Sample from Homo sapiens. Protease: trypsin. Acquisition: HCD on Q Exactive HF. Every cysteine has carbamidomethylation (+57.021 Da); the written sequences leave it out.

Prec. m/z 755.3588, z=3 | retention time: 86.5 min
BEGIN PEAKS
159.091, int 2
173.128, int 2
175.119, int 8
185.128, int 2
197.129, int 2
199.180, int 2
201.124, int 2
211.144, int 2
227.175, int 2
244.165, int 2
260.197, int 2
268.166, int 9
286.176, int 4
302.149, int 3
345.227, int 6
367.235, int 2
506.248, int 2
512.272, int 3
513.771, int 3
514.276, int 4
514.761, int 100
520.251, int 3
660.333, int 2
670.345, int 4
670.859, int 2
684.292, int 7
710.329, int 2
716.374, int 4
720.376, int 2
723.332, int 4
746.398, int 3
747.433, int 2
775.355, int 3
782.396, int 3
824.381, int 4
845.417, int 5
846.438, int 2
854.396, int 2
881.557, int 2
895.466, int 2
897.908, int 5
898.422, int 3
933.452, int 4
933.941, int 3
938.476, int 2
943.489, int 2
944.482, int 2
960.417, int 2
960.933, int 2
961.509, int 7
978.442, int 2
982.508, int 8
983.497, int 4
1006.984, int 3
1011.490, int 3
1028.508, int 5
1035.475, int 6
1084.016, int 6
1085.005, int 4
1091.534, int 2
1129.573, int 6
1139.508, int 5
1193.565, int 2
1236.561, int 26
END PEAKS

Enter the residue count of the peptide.
Residue count: 20.

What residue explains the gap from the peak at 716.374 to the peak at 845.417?
The interval measures 129.043 and matches glutamate (E), residue mass 129.043.

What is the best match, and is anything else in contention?
PPGFAFVEFEDPRDAEDAVR (almost certain)

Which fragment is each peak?
y9 2+: 514.761
b11: 1236.561
y1: 175.119
int. PRDAED: 684.292
y18 2+: 1035.475
y3: 345.227
y19 2+: 1084.016
y15 2+: 897.908
y9: 1028.508
b8: 845.417
y14 2+: 824.381
y16 2+: 933.452
b7: 716.374
y7: 775.355
int. PGF: 302.149
y9-NH3: 1011.490
y17 2+: 1006.984
y6: 660.333
y12 2+: 710.329
b17 2+: 960.417
y9-NH3 2+: 506.248

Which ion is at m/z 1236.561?
That peak, m/z 1236.561, is b11: the first 11 residues (PPGFAFVEFED), charge 1+.